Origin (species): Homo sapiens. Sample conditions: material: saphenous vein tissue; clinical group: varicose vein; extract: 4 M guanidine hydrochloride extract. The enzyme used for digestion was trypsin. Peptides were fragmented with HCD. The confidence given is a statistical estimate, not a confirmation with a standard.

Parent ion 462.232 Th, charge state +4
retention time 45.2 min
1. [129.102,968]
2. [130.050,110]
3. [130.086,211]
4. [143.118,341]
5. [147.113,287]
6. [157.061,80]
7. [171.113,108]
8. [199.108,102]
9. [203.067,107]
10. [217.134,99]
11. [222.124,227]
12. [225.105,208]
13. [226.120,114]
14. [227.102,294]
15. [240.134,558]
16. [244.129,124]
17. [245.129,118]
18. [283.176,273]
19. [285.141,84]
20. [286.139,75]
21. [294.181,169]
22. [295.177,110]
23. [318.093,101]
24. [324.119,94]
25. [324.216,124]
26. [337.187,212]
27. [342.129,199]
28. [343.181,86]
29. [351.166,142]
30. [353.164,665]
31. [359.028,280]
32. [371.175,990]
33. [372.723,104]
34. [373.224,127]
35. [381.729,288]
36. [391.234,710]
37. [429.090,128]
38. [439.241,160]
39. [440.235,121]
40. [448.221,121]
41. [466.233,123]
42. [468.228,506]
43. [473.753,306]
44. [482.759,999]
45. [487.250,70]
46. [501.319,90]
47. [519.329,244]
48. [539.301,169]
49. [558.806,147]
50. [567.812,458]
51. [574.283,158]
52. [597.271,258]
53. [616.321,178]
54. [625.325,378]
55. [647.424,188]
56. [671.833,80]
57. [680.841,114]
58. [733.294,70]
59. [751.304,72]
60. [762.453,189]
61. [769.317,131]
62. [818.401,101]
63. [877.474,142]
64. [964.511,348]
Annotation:
y1-H2O: 129.102
y1-NH3: 130.086
int. GL-CO: 143.118
y1: 147.113
int. GL: 171.113
int. PE-CO: 199.108
int. SD: 203.067
int. PF-CO: 217.134
b2-H2O: 222.124
int. PE: 227.102
b2: 240.134
int. DK: 244.129
int. PF: 245.129
int. DGL: 286.139
y2: 294.181
int. SDD: 318.093
int. PED-H2O: 324.119
y5++: 324.216
int. PED: 342.129
a3: 343.181
b3-H2O: 353.164
b3: 371.175
y6-H2O++: 372.723
y3-H2O: 373.224
y6++: 381.729
y3: 391.234
y7++: 439.241
a4: 440.235
b4: 468.228
y8-H2O++: 473.753
y8++: 482.759
int. DDKK: 487.250
y4-H2O: 501.319
y4: 519.329
y9++: 539.301
y10-H2O++: 558.806
y10++: 567.812
b5: 597.271
y11-H2O++: 616.321
y11++: 625.325
y5: 647.424
y12-H2O++: 680.841
b7-H2O: 751.304
y6: 762.453
b7: 769.317
y7: 877.474
y8: 964.511
Ranking:
1) (pyro)-QKMPEDGLSDDKKPFK (confidence 0.99)
Theoretical neutral mass: 1844.8979 Da
Matched intensity: 84%
Cleavages seen: 14 of 15
Precursor neutral mass: 1844.899 Da
Order taken from the database: Q1-K2